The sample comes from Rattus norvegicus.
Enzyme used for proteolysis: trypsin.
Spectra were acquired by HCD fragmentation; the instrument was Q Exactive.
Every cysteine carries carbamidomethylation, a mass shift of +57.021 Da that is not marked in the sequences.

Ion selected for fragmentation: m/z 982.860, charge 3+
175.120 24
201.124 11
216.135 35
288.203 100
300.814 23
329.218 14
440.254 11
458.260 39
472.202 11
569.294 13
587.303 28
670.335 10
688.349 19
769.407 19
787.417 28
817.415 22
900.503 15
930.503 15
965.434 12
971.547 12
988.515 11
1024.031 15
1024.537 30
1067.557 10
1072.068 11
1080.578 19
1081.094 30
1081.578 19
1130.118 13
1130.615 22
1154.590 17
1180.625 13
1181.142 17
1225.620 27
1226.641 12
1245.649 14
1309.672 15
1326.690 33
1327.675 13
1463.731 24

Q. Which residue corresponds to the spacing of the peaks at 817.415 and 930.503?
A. Peak-to-peak difference 113.088; matches leucine or isoleucine (L/I), residue mass 113.084.

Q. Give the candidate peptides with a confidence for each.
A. LSKEETVLATVQALHTASHLSQQADLR (prob. 99%)

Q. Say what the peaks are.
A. 175.120 y1, 201.124 b2, 216.135 internal-SK, 288.203 y2, 329.218 b3, 440.254 b4-H2O, 458.260 b4, 569.294 b5-H2O, 587.303 b5, 670.335 b6-H2O, 688.349 b6, 769.407 b7-H2O, 787.417 b7, 817.415 y7, 900.503 b8, 930.503 y8, 971.547 b9, 988.515 y18++, 1024.031 y19++, 1024.537 y19++ isotope, 1067.557 y9, 1072.068 y20-NH3++, 1080.578 y20++, 1130.118 y21++, 1130.615 y21++ isotope, 1154.590 y10, 1180.625 y22++, 1225.620 y11, 1309.672 y24++, 1326.690 y12, 1463.731 y13

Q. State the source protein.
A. Dolichyl-diphosphooligosaccharide--protein glycosyltransferase subunit 2 (Rpn2, P25235), residues 152 to 178.

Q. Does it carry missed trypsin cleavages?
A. The number of missed sites is 1: after K3.